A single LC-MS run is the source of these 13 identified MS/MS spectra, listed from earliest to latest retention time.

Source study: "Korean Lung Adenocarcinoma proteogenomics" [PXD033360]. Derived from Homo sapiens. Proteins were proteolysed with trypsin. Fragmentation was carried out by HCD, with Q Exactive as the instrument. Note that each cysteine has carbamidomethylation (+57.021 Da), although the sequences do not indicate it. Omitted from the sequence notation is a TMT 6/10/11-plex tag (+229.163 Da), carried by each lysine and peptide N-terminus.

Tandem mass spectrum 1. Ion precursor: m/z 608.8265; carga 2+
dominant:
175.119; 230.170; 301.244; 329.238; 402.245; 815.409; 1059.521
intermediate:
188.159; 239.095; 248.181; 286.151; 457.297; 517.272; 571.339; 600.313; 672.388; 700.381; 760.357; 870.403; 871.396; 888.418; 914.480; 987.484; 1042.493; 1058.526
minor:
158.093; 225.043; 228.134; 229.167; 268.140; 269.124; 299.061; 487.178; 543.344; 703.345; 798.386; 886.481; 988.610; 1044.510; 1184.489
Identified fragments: 158.093 is y1-17, 175.119 is y1, 228.134 is int VQ, 230.170 is whole tag, 286.151 is y2-17, 301.244 is a1, 329.238 is b1, 402.245 is y3, 457.297 is b2, 487.178 is int QNED, 517.272 is y4, 543.344 is a3, 571.339 is b3, 600.313 is prec-17^2, 672.388 is a4, 700.381 is b4, 760.357 is y6, 798.386 is b5-17, 815.409 is b5, 870.403 is y7-18, 871.396 is y7-17, 886.481 is a6, 888.418 is y7, 914.480 is b6
Potential peptides:
1. VQNEDVQR (prob. 99%)
Molecular formula: C47[13C]4H86N15[15N]O18 | Share of listed intensity explained: 76% | Backbone bonds with an ion: 7 of 7 | Order taken from the database: none

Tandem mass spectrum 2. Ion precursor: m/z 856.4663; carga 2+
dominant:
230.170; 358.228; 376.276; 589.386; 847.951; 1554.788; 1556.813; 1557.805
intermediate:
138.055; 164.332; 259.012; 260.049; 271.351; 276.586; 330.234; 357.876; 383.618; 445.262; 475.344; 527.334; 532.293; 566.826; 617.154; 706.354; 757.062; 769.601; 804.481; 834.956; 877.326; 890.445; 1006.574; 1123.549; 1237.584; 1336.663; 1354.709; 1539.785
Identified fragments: 230.170 is whole tag, 330.234 is a1, 358.228 is b1, 376.276 is y1, 445.262 is b2, 475.344 is y2, 532.293 is b3, 589.386 is y4, 706.354 is b5, 804.481 is y6, 847.951 is prec-17^2, 890.445 is b7-18, 1006.574 is y8, 1123.549 is b9, 1237.584 is b11, 1336.663 is b12, 1354.709 is y12
Potential peptides:
1. QSSSSTTSQGGVK (prob. 99%)
Molecular formula: C64[13C]8H124N18[15N]2O27 | Share of listed intensity explained: 60% | Backbone bonds with an ion: 8 of 12 | Order taken from the database: S8-Q9

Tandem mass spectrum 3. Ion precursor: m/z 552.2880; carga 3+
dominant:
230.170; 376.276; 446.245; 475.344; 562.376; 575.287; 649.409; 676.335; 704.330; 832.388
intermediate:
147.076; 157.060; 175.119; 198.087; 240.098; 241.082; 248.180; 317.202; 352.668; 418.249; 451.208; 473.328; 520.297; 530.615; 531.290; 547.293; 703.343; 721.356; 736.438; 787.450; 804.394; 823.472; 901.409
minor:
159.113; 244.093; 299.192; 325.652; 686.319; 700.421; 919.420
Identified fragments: 230.170 is whole tag, 317.202 is b1, 376.276 is y1, 418.249 is a2, 446.245 is b2, 475.344 is y2, 547.293 is a3, 562.376 is y3, 575.287 is b3, 649.409 is y4, 676.335 is a4, 686.319 is b4-18, 704.330 is b4, 736.438 is y5, 804.394 is a5, 823.472 is y6, 832.388 is b5, 901.409 is b6-18, 919.420 is b6
Potential peptides:
1. SEEEQSSSSVK (prob. 99%)
Molecular formula: C62[13C]8H117N15[15N]2O28 | Share of listed intensity explained: 78% | Backbone bonds with an ion: 10 of 10 | Order taken from the database: none

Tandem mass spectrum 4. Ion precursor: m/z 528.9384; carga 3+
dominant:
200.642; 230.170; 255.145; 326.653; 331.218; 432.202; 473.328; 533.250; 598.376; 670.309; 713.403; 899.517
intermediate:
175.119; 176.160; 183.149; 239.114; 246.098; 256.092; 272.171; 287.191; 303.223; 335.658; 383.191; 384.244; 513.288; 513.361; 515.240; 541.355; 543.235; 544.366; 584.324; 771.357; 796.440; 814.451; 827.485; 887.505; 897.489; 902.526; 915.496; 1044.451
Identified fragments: 175.119 is y1, 230.170 is whole tag, 239.114 is int TH, 255.145 is y2-17, 272.171 is y2, 303.223 is a1, 326.653 is y5-18^2, 331.218 is b1, 335.658 is y5^2, 383.191 is int PLGD, 432.202 is y3, 513.361 is a3, 515.240 is y4-18, 533.250 is y4, 541.355 is b3, 598.376 is b4, 670.309 is y5, 713.403 is b5, 771.357 is y6, 796.440 is b6-18, 814.451 is b6, 887.505 is a7, 897.489 is b7-18, 915.496 is b7, 1044.451 is y9
Potential peptides:
1. TPLGDTTHTCPR (prob. 99%)
Molecular formula: C63[13C]4H110N19[15N]O22S | Share of listed intensity explained: 76% | Backbone bonds with an ion: 10 of 11 | Order taken from the database: P2-L3

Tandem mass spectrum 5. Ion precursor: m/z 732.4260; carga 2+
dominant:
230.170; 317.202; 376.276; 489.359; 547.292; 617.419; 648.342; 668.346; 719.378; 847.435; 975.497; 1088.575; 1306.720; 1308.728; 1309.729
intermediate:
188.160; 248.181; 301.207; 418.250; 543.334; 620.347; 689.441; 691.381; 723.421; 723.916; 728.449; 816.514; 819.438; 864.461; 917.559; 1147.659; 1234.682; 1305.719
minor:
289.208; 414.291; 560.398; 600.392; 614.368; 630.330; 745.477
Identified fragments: 230.170 is whole tag, 289.208 is a1, 317.202 is b1, 376.276 is y1, 418.250 is b2, 489.359 is y2, 547.292 is b3, 600.392 is y3-17, 617.419 is y3, 620.347 is a4, 630.330 is b4-18, 648.342 is b4, 691.381 is a5, 719.378 is b5, 723.421 is prec-18^2, 723.916 is prec-17^2, 728.449 is y4-17, 745.477 is y4, 816.514 is y5, 819.438 is a6, 847.435 is b6, 917.559 is y6, 975.497 is b7, 1088.575 is b8, 1147.659 is y8
Potential peptides:
1. STETAQQLK (prob. 99%)
Molecular formula: C57[13C]8H112N14[15N]2O21 | Share of listed intensity explained: 70% | Backbone bonds with an ion: 8 of 8 | Order taken from the database: none

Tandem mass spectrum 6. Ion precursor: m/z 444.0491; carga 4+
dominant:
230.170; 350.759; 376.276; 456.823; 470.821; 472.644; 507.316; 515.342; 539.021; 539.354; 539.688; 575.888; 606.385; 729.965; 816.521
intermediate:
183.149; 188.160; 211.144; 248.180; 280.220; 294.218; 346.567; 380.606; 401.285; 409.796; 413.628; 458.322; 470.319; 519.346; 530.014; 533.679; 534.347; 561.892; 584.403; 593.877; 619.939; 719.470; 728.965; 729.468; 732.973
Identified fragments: 183.149 is int PL-28, 211.144 is int PL, 230.170 is whole tag, 294.218 is b1^2, 350.759 is b2^2, 376.276 is y1, 401.285 is b3^2, 470.821 is b4-17^2, 507.316 is y2, 519.346 is b5-17^2, 575.888 is b6-17^2, 584.403 is b6^2, 593.877 is y8^2, 606.385 is y3, 719.470 is y4, 816.521 is y5
Potential peptides:
1. KLTRPLVMK (prob. 99%)
Molecular formula: C73[13C]12H152N17[15N]3O17S | Share of listed intensity explained: 49% | Backbone bonds with an ion: 8 of 8 | Order taken from the database: none

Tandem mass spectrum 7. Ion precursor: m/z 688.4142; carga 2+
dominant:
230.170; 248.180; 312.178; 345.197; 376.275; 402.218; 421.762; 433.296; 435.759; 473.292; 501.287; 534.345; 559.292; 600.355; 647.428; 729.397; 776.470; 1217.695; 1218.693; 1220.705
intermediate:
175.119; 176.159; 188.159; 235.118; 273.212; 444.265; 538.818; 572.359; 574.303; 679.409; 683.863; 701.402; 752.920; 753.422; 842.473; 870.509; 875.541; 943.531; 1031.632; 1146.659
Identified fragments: 230.170 is whole tag, 345.197 is b1, 376.275 is y1, 402.218 is b2, 433.296 is y2, 473.292 is a3, 501.287 is b3, 534.345 is y3, 572.359 is a4, 600.355 is b4, 647.428 is y4, 679.409 is prec-18^2, 701.402 is a5, 729.397 is b5, 776.470 is y5, 842.473 is b6, 875.541 is y6, 943.531 is b7, 1031.632 is y8
Potential peptides:
1. DGVVEITGK (prob. 99%)
Molecular formula: C55[13C]8H108N12[15N]2O19 | Share of listed intensity explained: 58% | Backbone bonds with an ion: 8 of 8 | Order taken from the database: none

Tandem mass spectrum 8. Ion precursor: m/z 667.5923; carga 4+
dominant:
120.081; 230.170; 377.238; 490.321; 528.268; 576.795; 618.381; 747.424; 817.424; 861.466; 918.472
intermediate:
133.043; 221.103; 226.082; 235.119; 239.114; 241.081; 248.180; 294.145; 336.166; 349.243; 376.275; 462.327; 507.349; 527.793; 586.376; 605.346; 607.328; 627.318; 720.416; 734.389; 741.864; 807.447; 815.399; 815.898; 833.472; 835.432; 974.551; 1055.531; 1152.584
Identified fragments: 120.081 is immonium F, 133.043 is immonium C(cam), 230.170 is whole tag, 235.119 is int PH, 349.243 is a1, 376.275 is y1, 377.238 is b1, 462.327 is a2, 490.321 is b2, 605.346 is y3, 618.381 is b3, 734.389 is y4, 747.424 is b4, 817.424 is y5-18, 833.472 is a5, 835.432 is y5, 861.466 is b5, 918.472 is y6-64, 974.551 is b6, 1055.531 is y7-64, 1152.584 is y8-64
Potential peptides:
1. FIQENIFGICPHM(ox)TEDNK (prob. 90%)
Molecular formula: C112[13C]8H185N27[15N]2O35S2 | Share of listed intensity explained: 69% | Backbone bonds with an ion: 10 of 17 | Order taken from the database: F7-M13, D16-N17

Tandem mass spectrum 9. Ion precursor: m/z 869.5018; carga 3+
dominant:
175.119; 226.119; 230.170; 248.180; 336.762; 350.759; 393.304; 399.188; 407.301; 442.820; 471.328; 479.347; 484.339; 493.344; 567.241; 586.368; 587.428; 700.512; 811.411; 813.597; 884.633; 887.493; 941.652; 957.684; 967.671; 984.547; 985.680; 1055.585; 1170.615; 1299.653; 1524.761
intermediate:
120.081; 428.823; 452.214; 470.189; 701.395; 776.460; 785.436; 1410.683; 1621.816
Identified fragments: 175.119 is y1, 226.119 is int PQ, 230.170 is whole tag, 350.759 is b2^2, 399.188 is int PSVD, 407.301 is b3^2, 442.820 is b4^2, 452.214 is int PPQE, 470.189 is int PQED, 484.339 is b5-18^2, 493.344 is b5^2, 567.241 is int PPQED, 586.368 is y5, 587.428 is b1, 700.512 is b2, 701.395 is y6, 776.460 is b10^2, 811.411 is y15^2, 813.597 is b3, 884.633 is b4, 887.493 is y8, 957.684 is a5, 967.671 is b5-18, 984.547 is y9, 985.680 is b5, 1055.585 is y10, 1170.615 is y11, 1299.653 is y12, 1410.683 is y13-17, 1524.761 is y14, 1621.816 is y15
Potential peptides:
1. KILATPPQEDAPSVDIANIR (prob. 99%)
Molecular formula: C110[13C]8H198N28[15N]2O35 | Share of listed intensity explained: 86% | Backbone bonds with an ion: 14 of 19 | Order taken from the database: P7-Q8, S13-V14, I16-I19

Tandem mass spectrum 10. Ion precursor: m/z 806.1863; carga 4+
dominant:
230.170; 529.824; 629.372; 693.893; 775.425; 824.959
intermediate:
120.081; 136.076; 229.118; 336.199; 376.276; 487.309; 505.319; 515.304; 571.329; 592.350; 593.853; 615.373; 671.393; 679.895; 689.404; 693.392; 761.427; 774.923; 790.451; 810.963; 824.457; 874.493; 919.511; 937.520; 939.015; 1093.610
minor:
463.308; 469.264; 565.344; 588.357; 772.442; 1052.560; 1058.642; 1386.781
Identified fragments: 120.081 is immonium F, 136.076 is immonium Y, 229.118 is int VE, 230.170 is whole tag, 376.276 is y1, 463.308 is b4-18^2, 487.309 is y2-18, 505.319 is y2, 529.824 is b5^2, 565.344 is b6^2, 588.357 is y3-64, 593.853 is b7^2, 629.372 is b8^2, 689.404 is y4-64, 693.893 is b9^2, 775.425 is b10^2, 790.451 is y5-64, 824.959 is b11^2, 874.493 is b12^2, 937.520 is y6-64, 939.015 is b13^2, 1052.560 is b16-18^2, 1058.642 is b5, 1093.610 is y8-64, 1386.781 is b9
Potential peptides:
1. IKWGDAGAEYVVESTGVFTTM(ox)EK (prob. 90%)
Molecular formula: C137[13C]12H232N29[15N]3O44S | Share of listed intensity explained: 81% | Backbone bonds with an ion: 11 of 22 | Order taken from the database: I1-D5, S14-M21

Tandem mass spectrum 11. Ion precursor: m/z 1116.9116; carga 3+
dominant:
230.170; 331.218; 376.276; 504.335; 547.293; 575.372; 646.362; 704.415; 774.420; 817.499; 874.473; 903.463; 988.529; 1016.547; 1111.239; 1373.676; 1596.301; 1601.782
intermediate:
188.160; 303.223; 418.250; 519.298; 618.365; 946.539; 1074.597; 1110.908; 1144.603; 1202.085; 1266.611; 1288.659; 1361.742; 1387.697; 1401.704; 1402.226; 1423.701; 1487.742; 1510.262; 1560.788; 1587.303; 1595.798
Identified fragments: 230.170 is whole tag, 303.223 is a1, 331.218 is b1, 376.276 is y1, 418.250 is b2, 504.335 is y2, 519.298 is a3, 547.293 is b3, 575.372 is y3, 618.365 is a4, 646.362 is b4, 704.415 is y4, 774.420 is b5, 817.499 is y5, 874.473 is y13^2, 903.463 is b6, 946.539 is y6, 988.529 is y15^2, 1016.547 is b7, 1074.597 is y7, 1110.908 is prec-18^3, 1111.239 is prec-17^3, 1144.603 is b8, 1202.085 is b19^2, 1266.611 is b20^2, 1361.742 is y10, 1373.676 is b10, 1601.782 is b12
Potential peptides:
1. TSEVQELQNDLDRETSSLQELEAQK (prob. 99%)
Molecular formula: C134[13C]8H236N36[15N]2O54 | Share of listed intensity explained: 84% | Backbone bonds with an ion: 18 of 24 | Order taken from the database: N9-D10, L11-D12, R13-T15, S16-L18

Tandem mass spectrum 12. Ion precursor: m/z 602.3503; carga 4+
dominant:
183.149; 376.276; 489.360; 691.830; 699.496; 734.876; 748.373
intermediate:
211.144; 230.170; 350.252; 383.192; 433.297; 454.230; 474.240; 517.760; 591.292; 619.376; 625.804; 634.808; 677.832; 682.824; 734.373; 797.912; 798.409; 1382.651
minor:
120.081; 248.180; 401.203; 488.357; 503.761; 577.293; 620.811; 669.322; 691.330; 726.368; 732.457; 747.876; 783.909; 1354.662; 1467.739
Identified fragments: 120.081 is immonium F, 183.149 is int IP-28, 211.144 is int IP, 230.170 is whole tag, 350.252 is y4^2, 376.276 is y1, 474.240 is b2, 489.360 is y2, 517.760 is b6^2, 591.292 is b7^2, 625.804 is b8-18^2, 634.808 is b8^2, 682.824 is b9-18^2, 691.830 is b9^2, 699.496 is y4, 748.373 is b10^2, 797.912 is b11^2, 798.409 is b11^2 13C, 1354.662 is a9, 1382.651 is b9
Potential peptides:
1. EDRFQEFSNIVIPLIK (prob. 99%)
Molecular formula: C106[13C]8H182N24[15N]2O30 | Share of listed intensity explained: 76% | Backbone bonds with an ion: 10 of 15 | Order taken from the database: E1-D2, R3-E6, P13-L14

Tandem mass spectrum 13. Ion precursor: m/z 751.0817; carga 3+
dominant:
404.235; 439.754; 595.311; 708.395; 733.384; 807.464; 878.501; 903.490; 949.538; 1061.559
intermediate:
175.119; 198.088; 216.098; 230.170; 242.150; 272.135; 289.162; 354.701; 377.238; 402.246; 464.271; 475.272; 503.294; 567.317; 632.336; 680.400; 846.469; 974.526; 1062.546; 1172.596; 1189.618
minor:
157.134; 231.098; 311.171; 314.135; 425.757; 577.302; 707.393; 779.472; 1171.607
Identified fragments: 175.119 is y1, 198.088 is int QS-18, 216.098 is int QS, 230.170 is whole tag, 231.098 is int TE, 242.150 is int IQ, 272.135 is y2-17, 289.162 is y2, 377.238 is b1, 402.246 is y3, 464.271 is b2, 503.294 is y4, 567.317 is a3, 577.302 is b3-18, 595.311 is b3, 632.336 is y5, 680.400 is a4, 708.395 is b4, 733.384 is y6, 779.472 is a5, 807.464 is b5, 846.469 is y7, 878.501 is b6, 903.490 is y8, 949.538 is b7, 974.526 is y9, 1061.559 is y10, 1171.607 is y11-18, 1172.596 is y11-17, 1189.618 is y11
Potential peptides:
1. FSMLVAAIQSAGLTETLNR (prob. 99%)
Molecular formula: C96[13C]4H168N25[15N]O30S | Share of listed intensity explained: 86% | Backbone bonds with an ion: 18 of 18 | Order taken from the database: none